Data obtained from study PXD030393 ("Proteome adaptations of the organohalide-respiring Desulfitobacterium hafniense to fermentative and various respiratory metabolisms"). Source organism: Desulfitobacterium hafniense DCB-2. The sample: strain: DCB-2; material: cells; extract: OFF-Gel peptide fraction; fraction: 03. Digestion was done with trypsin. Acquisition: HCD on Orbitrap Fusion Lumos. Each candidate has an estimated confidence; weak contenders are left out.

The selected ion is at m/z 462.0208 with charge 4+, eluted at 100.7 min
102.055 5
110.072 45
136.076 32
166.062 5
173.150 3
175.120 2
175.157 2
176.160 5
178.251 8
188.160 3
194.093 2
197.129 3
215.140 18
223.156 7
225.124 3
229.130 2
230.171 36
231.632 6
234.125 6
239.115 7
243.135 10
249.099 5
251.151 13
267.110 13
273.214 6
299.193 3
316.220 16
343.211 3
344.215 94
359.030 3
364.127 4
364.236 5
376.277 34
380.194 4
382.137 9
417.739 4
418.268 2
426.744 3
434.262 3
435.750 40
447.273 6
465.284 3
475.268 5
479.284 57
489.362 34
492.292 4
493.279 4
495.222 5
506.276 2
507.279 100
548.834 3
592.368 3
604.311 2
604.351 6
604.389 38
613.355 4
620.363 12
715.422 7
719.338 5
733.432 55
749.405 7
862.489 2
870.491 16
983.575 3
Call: [TMT6plex]-NYLELLHEDLK[TMT6plex] - 99%
Elemental formula: C79[13C]8H139N17[15N]2O24 | Calculated mass: 1844.0449 Da | Mass error: +5.0 ppm | Share of listed intensity explained: 89% | Bonds covered: 10 of 10 | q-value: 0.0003 | Measured neutral mass: 1844.054 Da | Stretches of unproven order: none
Interpreted peaks:
102.055  imm. E
110.072  imm. H
136.076  imm. Y
215.140  internal-LE-CO
223.156  internal-LH-CO
225.124  internal-LE-H2O
230.171  whole tag
239.115  internal-HE-CO
243.135  internal-LE
249.099  internal-HE-H2O
251.151  internal-LH
267.110  internal-HE
316.220  a1
344.215  b1
364.127  internal-HED-H2O
364.236  internal-LLH
376.277  y1
380.194  internal-LHE
382.137  internal-HED
426.744  y5-H2O++
435.750  y5++
479.284  a2
489.362  y2
492.292  y6++
493.279  internal-ELLH
495.222  internal-LHED
507.279  b2
548.834  y7++
592.368  a3
604.351  y8-H2O++
604.389  y3
613.355  y8++
620.363  b3
715.422  y4-H2O
733.432  y4
749.405  b4
862.489  b5
870.491  y5
983.575  y6